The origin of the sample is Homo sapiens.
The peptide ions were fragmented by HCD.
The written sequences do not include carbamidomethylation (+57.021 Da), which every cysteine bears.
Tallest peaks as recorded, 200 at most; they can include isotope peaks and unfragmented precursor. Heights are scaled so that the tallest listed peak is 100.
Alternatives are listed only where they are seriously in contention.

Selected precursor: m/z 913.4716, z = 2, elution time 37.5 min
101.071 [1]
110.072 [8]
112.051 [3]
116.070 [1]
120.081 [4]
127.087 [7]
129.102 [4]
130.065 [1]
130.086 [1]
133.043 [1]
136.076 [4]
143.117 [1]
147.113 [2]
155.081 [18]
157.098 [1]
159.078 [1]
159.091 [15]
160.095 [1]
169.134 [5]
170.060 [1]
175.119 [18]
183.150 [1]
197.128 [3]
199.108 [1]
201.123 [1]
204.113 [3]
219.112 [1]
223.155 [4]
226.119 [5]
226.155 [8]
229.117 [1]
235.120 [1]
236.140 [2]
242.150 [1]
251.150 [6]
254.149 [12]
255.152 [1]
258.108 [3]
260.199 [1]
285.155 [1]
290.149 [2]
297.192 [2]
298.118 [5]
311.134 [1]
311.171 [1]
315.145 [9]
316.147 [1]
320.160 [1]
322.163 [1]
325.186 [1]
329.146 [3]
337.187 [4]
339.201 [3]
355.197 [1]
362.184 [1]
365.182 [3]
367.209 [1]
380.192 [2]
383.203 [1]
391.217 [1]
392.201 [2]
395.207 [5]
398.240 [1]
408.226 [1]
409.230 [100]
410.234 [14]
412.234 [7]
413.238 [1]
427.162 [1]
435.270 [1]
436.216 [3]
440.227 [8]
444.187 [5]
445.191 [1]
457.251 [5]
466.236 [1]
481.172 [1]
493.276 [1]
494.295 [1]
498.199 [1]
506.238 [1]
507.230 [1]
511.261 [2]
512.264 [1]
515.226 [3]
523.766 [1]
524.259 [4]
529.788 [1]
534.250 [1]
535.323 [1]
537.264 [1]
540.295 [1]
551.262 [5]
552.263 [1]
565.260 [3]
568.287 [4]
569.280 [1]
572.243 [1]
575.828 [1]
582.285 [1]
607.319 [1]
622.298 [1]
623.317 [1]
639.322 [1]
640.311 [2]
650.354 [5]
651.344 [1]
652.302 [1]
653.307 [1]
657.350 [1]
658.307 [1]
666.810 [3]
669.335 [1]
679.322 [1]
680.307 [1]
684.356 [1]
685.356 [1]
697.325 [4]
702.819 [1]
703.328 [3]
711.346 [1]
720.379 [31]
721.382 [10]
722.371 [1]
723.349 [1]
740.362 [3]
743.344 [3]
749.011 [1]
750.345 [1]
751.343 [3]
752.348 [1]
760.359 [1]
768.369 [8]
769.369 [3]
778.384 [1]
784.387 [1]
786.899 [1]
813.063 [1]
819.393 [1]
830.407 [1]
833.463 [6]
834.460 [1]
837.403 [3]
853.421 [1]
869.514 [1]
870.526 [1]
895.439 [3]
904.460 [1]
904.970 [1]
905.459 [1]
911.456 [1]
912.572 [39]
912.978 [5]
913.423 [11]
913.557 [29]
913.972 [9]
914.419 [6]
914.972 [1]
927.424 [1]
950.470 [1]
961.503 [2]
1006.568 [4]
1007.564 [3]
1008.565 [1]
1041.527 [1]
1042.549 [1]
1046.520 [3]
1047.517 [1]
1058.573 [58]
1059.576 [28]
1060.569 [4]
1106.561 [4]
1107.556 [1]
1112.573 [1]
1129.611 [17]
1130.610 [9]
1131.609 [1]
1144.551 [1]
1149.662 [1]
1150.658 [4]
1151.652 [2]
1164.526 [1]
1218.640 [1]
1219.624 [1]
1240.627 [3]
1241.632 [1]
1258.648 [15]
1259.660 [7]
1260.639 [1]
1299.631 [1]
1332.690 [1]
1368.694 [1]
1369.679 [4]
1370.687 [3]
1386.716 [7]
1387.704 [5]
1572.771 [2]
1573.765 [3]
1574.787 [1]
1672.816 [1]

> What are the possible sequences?
GPVWQEAPQLPVDPHR - confident

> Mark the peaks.
101.071 [Imm-Q]; 110.072 [Imm-H]; 127.087 [a2]; 155.081 [b2]; 159.091 [Imm-W]; 160.095 [Imm-W iso1]; 169.134 [PV-CO internal]; 175.119 [y1]; 197.128 [PV internal]; 226.119 [PQ internal]; 226.155 [a3]; 235.120 [PH internal]; 236.140 [b3-H2O]; 242.150 [QL internal]; 254.149 [b3]; 255.152 [b3 iso1]; 258.108 [QE internal]; 311.134 [QEA-H2O internal]; 315.145 [WQ internal]; 316.147 [WQ internal iso1]; 329.146 [QEA internal]; 339.201 [PQL internal]; 391.217 [y3-H2O]; 392.201 [y3-NH3]; 409.230 [y3]; 410.234 [y3 iso1]; 412.234 [a4]; 413.238 [a4 iso1]; 440.227 [b4]; 444.187 [WQE internal]; 445.191 [WQE internal iso1]; 507.230 [y4-NH3]; 515.226 [WQEA internal]; 524.259 [y4]; 529.788 [y9++]; 535.323 [PQLPV internal]; 540.295 [a5]; 551.262 [b5-NH3]; 552.263 [b5-NH3 iso1]; 568.287 [b5]; 640.311 [PVWQE internal]; 650.354 [PQLPVD internal]; 669.335 [a6]; 679.322 [b6-H2O]; 680.307 [b6-NH3]; 697.325 [b6]; 711.346 [PVWQEA internal]; 720.379 [y6]; 721.382 [y6 iso1]; 751.343 [b7-NH3]; 752.348 [b7-NH3 iso1]; 768.369 [b7]; 769.369 [b7 iso1]; 778.384 [y13-NH3++]; 786.899 [y13++]; 833.463 [y7]; 834.460 [y7 iso1]; 904.460 [parent-H2O++]; 1058.573 [y9]; 1059.576 [y9 iso1]; 1106.561 [b10]; 1107.556 [b10 iso1]; 1129.611 [y10]; 1130.610 [y10 iso1]; 1131.609 [y10 iso2]; 1258.648 [y11]; 1259.660 [y11 iso1]; 1368.694 [y12-H2O]; 1369.679 [y12-NH3]; 1370.687 [y12-NH3 iso1]; 1386.716 [y12]